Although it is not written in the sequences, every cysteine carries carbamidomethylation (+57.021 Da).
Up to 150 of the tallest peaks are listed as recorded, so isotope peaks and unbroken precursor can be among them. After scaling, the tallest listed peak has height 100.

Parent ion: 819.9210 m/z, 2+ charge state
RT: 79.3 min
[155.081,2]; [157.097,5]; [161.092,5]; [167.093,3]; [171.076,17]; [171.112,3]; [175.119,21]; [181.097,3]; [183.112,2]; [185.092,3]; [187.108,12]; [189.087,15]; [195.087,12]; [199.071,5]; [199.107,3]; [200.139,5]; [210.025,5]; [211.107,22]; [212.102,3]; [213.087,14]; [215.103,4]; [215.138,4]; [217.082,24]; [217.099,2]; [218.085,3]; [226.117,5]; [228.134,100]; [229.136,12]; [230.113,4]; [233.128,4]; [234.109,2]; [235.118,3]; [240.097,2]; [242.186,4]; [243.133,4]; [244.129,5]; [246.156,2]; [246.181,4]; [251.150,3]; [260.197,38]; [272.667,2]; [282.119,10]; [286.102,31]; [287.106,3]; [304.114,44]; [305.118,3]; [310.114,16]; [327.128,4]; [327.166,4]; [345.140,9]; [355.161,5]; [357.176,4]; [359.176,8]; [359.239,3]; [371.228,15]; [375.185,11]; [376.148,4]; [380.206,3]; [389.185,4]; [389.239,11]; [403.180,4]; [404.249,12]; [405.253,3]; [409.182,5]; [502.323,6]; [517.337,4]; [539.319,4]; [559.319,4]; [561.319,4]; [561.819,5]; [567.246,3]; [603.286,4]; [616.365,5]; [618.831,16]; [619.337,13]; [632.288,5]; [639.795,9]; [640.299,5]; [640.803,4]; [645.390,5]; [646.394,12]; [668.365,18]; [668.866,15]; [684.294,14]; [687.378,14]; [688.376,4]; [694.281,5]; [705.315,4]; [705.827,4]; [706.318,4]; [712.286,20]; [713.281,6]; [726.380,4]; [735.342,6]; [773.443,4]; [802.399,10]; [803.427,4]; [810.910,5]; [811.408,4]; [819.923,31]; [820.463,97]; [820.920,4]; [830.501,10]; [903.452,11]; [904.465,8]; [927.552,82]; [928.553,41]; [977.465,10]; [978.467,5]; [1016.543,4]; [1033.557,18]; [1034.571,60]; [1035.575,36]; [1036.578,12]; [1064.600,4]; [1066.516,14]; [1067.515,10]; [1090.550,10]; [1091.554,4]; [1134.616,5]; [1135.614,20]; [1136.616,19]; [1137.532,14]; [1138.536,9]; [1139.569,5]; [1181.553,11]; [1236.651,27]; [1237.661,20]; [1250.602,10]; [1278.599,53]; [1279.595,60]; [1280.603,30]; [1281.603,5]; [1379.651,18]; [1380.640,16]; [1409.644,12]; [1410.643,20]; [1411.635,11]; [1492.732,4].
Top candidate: STDVN(deam)GHPTLNIELK
Confidence in the match: 0.99
Alternatives: none in contention
Mods: deamidation on N5; Elemental formula: C70H115N19O26; Calculated mass: 1637.8261 Da; Precursor error: +0.8 ppm; Share of listed intensity explained: 37%; Bonds covered: 12 of 14
Fragment annotation:
260.197,y2
389.239,y3
502.323,y4
616.365,y5
830.501,y7
927.552,y8
1064.600,y9
561.319,y10++
1236.651,y11
618.831,y11++
668.365,y12++
189.087,b2
304.114,b3
403.180,b4
712.286,b7
1137.532,b11
1250.602,b12
1379.651,b13
1492.732,b14
242.186,y2-H2O
371.228,y3-H2O
171.076,b2-H2O
286.102,b3-H2O
694.281,b7-H2O
161.092,a2
375.185,a4
684.294,a7
810.910,prec-H2O++
819.923,prec++
310.114,internal-N(deam)GH
357.176,internal-NIE
409.182,internal-VN(deam)GH
539.319,internal-PTLNI
287.106,b3-H2O isotope
305.118,b3 isotope
561.819,y10++ isotope
619.337,y11++ isotope
668.866,y12++ isotope
811.408,prec-H2O++ isotope
928.553,y8 isotope
1138.536,b11 isotope
1237.661,y11 isotope

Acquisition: Organisms in this study: Alteromonas macleodii and Ruegeria pomeroyi DSS-3. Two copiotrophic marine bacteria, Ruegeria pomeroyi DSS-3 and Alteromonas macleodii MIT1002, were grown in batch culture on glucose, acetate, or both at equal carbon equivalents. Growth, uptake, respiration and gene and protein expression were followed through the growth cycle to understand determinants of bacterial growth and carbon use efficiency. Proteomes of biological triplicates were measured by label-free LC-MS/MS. Experimental condition: strain: DSS-3; material: cells; medium: acetate. Protein digestion was performed with trypsin. The spectra were recorded on Orbitrap Fusion.